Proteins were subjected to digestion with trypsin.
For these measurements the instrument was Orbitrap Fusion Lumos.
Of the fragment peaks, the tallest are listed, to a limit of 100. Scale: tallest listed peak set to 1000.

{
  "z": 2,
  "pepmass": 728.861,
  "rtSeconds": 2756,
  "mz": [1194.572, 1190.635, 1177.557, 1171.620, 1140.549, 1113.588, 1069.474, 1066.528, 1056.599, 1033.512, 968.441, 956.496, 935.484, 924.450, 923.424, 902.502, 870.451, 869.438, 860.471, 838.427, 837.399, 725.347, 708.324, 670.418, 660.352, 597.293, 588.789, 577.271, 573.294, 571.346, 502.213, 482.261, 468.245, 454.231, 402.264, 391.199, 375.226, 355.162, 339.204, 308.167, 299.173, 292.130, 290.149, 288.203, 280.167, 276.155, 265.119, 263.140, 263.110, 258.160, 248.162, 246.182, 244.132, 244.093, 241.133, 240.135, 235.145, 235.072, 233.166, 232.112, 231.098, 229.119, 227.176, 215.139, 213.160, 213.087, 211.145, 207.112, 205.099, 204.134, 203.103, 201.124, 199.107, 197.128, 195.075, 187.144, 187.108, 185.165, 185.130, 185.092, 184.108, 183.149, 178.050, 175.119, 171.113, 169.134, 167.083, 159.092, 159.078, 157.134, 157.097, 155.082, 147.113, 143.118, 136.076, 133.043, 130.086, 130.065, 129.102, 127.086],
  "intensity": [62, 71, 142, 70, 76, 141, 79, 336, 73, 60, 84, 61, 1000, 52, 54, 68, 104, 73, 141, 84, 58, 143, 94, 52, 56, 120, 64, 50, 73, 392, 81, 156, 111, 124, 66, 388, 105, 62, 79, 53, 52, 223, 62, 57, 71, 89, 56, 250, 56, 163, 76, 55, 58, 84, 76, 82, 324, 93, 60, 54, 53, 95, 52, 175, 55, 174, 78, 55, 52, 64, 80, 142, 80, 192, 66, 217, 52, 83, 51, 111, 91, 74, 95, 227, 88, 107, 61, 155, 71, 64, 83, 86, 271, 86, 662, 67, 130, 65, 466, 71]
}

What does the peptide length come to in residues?
12 amino acid residues.

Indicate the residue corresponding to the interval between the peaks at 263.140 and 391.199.
They sit 128.059 apart, and that matches glutamine (Q) (residue mass 128.059).

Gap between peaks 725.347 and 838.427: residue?
A gap of 113.080 fits leucine or isoleucine (L/I), residue mass 113.084.

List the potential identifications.
VYQMPLQDFSTK, probability 99%

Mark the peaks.
y8+ = 935.484 | imm. Y = 136.076 | y1-H2O+ = 129.102 | b3+ = 391.199 | y9+ = 1066.528 | a2+ = 235.145 | y1+ = 147.113 | b2+ = 263.140 | y4+ = 482.261 | y6+ = 725.347 | y10-NH3+ = 1177.557 | y1-NH3+ = 130.086 | int. PLQD = 454.231 | y5+ = 597.293 | y8++ = 468.245 | y6-NH3+ = 708.324 | y7+ = 838.427 | int. PLQ = 339.204 | y2+ = 248.162 | y10-H2O++ = 588.789 | y10+ = 1194.572